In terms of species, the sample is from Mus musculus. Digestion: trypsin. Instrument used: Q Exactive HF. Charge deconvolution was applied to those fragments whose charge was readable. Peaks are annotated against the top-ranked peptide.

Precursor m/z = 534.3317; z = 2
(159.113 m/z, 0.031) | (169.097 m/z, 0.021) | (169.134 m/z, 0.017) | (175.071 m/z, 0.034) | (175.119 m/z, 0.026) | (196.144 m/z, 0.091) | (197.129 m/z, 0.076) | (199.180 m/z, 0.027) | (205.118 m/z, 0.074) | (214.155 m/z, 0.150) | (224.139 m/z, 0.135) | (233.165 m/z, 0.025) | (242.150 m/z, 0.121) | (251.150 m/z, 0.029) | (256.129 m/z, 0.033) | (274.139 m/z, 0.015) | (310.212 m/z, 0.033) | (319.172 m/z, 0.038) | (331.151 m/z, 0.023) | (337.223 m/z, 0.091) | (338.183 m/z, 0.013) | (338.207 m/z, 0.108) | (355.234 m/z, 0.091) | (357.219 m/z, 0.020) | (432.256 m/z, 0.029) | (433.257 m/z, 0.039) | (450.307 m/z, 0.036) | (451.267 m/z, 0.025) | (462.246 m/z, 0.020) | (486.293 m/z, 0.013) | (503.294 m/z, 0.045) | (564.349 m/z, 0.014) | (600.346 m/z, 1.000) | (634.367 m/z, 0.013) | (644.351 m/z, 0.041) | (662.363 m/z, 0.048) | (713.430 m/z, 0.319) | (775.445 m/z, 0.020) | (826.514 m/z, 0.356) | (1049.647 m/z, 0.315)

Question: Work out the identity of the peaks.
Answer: 175.119 (y1) | 319.172 (y3) | 432.256 (y4) | 503.294 (y5) | 600.346 (y6) | 713.430 (y7) | 357.219 (y7++) | 826.514 (y8) | 242.150 (b2) | 355.234 (b3) | 224.139 (b2-H2O) | 337.223 (b3-H2O) | 338.207 (b3-NH3) | 450.307 (b4-H2O) | 214.155 (a2) | 169.097 (PA internal)

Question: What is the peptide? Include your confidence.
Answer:
#1 QLILPALGSR: 99%

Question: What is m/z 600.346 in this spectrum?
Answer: For m/z 600.346, the assignment is y6: the last 6 residues (PALGSR), charge 1+.

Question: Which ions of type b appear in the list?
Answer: b2 and b3.

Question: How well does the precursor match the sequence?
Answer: m/z (calc) = 534.3322; error = -1.0 ppm.

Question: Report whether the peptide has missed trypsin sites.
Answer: None.